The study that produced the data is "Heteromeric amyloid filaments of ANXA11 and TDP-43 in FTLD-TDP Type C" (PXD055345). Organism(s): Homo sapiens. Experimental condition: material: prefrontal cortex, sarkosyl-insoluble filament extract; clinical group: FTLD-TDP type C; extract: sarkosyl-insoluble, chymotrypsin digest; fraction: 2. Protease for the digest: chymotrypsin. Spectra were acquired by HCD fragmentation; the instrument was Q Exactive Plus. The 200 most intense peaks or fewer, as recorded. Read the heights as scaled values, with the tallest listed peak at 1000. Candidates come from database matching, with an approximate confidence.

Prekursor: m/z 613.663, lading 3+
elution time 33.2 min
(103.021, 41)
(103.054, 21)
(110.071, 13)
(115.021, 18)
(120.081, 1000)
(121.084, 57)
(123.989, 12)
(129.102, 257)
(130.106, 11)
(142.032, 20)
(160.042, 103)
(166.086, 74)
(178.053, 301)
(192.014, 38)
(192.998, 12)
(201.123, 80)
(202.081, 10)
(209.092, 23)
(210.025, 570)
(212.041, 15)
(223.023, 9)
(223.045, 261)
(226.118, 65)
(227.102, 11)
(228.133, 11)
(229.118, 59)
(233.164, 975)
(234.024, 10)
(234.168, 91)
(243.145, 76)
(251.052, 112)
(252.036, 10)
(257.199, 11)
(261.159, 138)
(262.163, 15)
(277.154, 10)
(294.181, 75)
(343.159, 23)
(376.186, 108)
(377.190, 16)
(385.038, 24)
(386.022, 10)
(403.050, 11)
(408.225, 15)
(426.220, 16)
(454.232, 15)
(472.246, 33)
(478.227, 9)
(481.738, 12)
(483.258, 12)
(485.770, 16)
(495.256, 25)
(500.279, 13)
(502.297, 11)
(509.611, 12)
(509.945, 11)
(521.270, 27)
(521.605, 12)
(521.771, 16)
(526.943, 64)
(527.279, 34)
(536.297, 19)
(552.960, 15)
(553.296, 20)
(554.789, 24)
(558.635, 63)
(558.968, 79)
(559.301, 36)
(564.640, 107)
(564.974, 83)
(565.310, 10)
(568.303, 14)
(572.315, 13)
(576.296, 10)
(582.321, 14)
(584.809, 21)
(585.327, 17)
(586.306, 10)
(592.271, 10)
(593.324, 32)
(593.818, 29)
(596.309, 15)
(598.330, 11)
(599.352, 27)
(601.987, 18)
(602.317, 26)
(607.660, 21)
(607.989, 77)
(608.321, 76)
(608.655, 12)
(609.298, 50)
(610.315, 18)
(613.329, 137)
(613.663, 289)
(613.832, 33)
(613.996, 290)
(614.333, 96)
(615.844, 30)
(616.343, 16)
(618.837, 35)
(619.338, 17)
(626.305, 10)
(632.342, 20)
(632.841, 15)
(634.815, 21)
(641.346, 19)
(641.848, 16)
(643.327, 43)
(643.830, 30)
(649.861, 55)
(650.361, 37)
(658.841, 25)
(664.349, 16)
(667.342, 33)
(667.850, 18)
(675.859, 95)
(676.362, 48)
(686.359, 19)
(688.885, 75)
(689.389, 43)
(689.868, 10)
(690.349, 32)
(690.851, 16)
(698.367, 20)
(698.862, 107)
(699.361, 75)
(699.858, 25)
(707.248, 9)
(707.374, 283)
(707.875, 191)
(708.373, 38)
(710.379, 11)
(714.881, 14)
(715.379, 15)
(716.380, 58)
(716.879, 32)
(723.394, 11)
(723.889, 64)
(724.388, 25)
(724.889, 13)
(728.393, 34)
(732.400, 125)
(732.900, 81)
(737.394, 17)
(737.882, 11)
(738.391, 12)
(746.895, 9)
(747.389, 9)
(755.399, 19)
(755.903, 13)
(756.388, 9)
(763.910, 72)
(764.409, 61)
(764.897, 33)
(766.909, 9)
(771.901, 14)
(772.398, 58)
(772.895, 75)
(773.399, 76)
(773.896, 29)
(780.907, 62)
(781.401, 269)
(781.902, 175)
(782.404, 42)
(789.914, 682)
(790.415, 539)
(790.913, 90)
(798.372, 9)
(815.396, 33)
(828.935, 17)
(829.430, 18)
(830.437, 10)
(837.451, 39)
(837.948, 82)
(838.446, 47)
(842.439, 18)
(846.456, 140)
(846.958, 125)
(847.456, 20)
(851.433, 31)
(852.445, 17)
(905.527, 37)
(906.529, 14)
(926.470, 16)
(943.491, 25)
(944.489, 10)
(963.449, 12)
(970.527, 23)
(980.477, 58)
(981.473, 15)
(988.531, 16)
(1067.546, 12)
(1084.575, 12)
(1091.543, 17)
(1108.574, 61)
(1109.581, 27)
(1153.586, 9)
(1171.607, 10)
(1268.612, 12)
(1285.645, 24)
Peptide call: FIDLNKKENKNSNKF
ID confidence: secure
Next best: -
Modified residues: none
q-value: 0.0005
Observed mass: 1837.967 Da
Ions assigned: imm F (120.081), imm F 13C (121.084), y1 (166.086), internal ID-CO (201.123), internal NS (202.081), internal LN (228.133), internal ID (229.118), a2 (233.164), a2 13C (234.168), internal NK (243.145), internal KK (257.199), b2 (261.159), b2 13C (262.163), y2-NH3 (277.154), y2 (294.181), internal DLN (343.159), b3 (376.186), b3 13C (377.190), y3 (408.225), y7²⁺ (426.220), y4-NH3 (478.227), y8-H2O²⁺ (481.738), b8-H2O²⁺ (485.770), y4 (495.256), internal NKKE (500.279), y13³⁺ (526.943), y13³⁺ 13C (527.279), y9²⁺ (554.789), y14³⁺ (564.640), y14³⁺ 13C (564.974), y14³⁺ 13C2 (565.310), y5-NH3 (592.271), prec-H2O³⁺ (607.660), prec-NH3³⁺ (607.989), prec-NH3³⁺ 13C (608.321), prec-NH3³⁺ 13C2 (608.655), y5 (609.298), prec³⁺ (613.663), prec³⁺ 13C (613.996), prec³⁺ 13C2 (614.333), b10²⁺ (615.844), b10²⁺ 13C (616.343), y10²⁺ (618.837), y10²⁺ 13C (619.338), b11-NH3²⁺ (664.349), y11-NH3²⁺ (667.342), y11²⁺ (675.859), y11²⁺ 13C (676.362), b12-H2O²⁺ (707.374), b12-H2O²⁺ 13C (707.875), b12-H2O²⁺ 13C2 (708.373), b12²⁺ (716.380), b12²⁺ 13C (716.879), y12-H2O²⁺ (723.394), y12-NH3²⁺ (723.889), y12-NH3²⁺ 13C (724.388), y12-NH3²⁺ 13C2 (724.889), y12²⁺ (732.400), y12²⁺ 13C (732.900), y6 (737.394), y6 13C (738.391), b13-NH3²⁺ (764.897), y13-H2O²⁺ (780.907), y13-NH3²⁺ (781.401), y13-NH3²⁺ 13C (781.902), y13-NH3²⁺ 13C2 (782.404), y13²⁺ (789.914), y13²⁺ 13C (790.415), y13²⁺ 13C2 (790.913), b14-NH3²⁺ (828.935), b14-NH3²⁺ 13C (829.430), b14²⁺ (837.451), y14-NH3²⁺ (837.948), y14-NH3²⁺ 13C (838.446), y14²⁺ (846.456), y14²⁺ 13C (846.958), y14²⁺ 13C2 (847.456), y7 (851.433), y8-NH3 (963.449), b8-H2O (970.527), y8 (980.477), y8 13C (981.473), b9-H2O (1084.575), y9-NH3 (1091.543), y9 (1108.574), y9 13C (1109.581)